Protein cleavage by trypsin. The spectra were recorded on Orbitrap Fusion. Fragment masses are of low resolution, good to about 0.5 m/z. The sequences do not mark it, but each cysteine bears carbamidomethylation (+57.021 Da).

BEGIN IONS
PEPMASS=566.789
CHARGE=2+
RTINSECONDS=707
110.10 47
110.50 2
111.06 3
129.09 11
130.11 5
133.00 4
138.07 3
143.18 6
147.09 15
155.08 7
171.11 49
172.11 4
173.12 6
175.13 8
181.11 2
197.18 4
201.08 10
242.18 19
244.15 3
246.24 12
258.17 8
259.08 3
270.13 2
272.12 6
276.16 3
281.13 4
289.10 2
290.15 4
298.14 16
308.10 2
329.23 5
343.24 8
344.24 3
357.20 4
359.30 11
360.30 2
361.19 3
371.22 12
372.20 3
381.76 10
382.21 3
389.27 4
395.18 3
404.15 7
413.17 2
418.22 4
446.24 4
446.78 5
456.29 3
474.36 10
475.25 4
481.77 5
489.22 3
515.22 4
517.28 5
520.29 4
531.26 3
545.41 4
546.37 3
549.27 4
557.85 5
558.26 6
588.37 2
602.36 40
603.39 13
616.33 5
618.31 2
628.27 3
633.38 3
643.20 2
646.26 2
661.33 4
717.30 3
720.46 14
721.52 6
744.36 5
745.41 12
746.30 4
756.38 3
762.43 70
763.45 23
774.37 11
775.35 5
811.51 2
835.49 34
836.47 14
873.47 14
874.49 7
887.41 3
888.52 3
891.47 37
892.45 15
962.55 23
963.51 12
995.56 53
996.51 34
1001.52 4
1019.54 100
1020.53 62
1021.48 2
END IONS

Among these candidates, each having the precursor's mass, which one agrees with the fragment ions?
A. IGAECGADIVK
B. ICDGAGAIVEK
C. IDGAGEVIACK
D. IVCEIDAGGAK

A fits best. How many b and y ions does each candidate match? 20 for A, 9 for B, 4 for C and 2 for D.

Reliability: 0.99
Peaks accounted for:
y1-H2O 129.09
a2 143.18
y1 147.09
b2 171.11
b3 242.18
y2 246.24
a4 343.24
y3 359.30
y3 13C 360.30
b4 371.22
b4 13C 372.20
y7++ 381.76
y4-H2O 456.29
y4 474.36
y4 13C 475.25
b5 531.26
y5 545.41
b6 588.37
y6 602.36
y6 13C 603.39
y7-H2O 744.36
y7-NH3 745.41
b8-H2O 756.38
y7 762.43
y7 13C 763.45
b8 774.37
b8 13C 775.35
y8-H2O 873.47
b9 887.41
y8 891.47
y8 13C 892.45
y9 962.55
y9 13C 963.51
y10-H2O 1001.52
y10 1019.54
y10 13C 1020.53